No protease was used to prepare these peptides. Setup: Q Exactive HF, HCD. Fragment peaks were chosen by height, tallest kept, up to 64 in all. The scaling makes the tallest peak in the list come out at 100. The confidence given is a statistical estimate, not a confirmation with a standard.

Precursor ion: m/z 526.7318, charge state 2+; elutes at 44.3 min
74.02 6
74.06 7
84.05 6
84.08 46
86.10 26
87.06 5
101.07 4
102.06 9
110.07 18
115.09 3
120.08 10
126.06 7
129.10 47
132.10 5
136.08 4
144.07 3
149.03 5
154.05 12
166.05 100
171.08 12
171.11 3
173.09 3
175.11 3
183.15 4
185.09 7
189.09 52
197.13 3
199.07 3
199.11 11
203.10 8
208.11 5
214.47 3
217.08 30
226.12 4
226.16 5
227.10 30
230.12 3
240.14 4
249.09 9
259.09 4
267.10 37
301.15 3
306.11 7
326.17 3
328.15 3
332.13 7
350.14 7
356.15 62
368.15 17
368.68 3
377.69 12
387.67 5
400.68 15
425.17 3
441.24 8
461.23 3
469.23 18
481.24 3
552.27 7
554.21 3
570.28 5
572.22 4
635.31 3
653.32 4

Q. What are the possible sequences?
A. SEPEEITTM[Oxidation] (99%)

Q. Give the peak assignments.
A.
166.05 y1+
267.10 y2+
368.15 y3+
481.24 y4+
217.08 b2+
572.22 b5+
203.10 y2-CH4SO+
249.09 y2-H2O+
350.14 y3-H2O+
199.07 b2-H2O+
425.17 b4-H2O+
554.21 b5-H2O+
189.09 a2+
356.15 internal EPE
469.23 internal PEEI
570.28 internal PEEIT
74.06 imm(T)
84.05 imm(E-H2O)
86.10 imm(L/I)
102.06 imm(E)